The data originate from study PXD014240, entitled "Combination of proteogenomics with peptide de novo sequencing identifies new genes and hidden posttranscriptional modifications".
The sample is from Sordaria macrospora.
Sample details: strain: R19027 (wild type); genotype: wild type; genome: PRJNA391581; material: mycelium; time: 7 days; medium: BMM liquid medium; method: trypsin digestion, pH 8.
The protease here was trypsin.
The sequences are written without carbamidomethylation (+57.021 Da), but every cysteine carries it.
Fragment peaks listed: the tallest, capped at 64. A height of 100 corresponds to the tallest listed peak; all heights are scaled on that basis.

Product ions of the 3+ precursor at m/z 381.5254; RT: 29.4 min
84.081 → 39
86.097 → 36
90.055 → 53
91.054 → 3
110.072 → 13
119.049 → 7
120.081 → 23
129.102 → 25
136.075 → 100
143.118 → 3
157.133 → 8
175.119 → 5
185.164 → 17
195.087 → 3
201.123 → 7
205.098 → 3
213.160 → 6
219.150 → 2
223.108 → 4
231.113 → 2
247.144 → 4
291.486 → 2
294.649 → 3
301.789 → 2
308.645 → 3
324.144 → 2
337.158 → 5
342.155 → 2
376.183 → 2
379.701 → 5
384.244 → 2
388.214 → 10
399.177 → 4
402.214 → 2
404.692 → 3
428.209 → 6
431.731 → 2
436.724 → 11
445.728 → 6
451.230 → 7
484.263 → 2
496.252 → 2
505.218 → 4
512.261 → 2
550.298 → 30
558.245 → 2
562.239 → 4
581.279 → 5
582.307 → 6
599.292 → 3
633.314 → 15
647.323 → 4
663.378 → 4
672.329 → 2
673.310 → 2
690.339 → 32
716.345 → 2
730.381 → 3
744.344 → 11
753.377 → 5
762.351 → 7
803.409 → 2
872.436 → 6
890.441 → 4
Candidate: KYGFHGISYA [probable]
Elemental formula: C55H75N13O14
Monoisotopic mass: 1141.5556 Da
Bond coverage: 6 of 9
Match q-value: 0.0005
Protein: Probable acetate kinase (SMACR_04303, A0A8S8ZY34)
Location: 207-216
Species: Sordaria macrospora
Measured neutral mass: 1141.554 Da
Termini: one end was not made by the enzyme
Order taken from the database: K1-F4
Ions assigned: 90.06 is y1, 647.32 is y6, 496.25 is b4, 633.31 is b5, 690.34 is b6, 803.41 is b7, 402.21 is b7(2+), 890.44 is b8, 445.73 is b8(2+), 308.65 is b5-17(2+), 672.33 is b6-18, 673.31 is b6-17, 337.16 is b6-17(2+), 872.44 is b8-18, 436.72 is b8-18(2+), 195.09 is int(HG), 201.12 is int(IS), 205.10 is int(GF), 342.16 is int(GFH), 399.18 is int(GFHG), 505.22 is int(YGFH), 84.08 is imm K-17, 86.10 is imm L/I, 110.07 is imm H, 120.08 is imm F, 136.08 is imm Y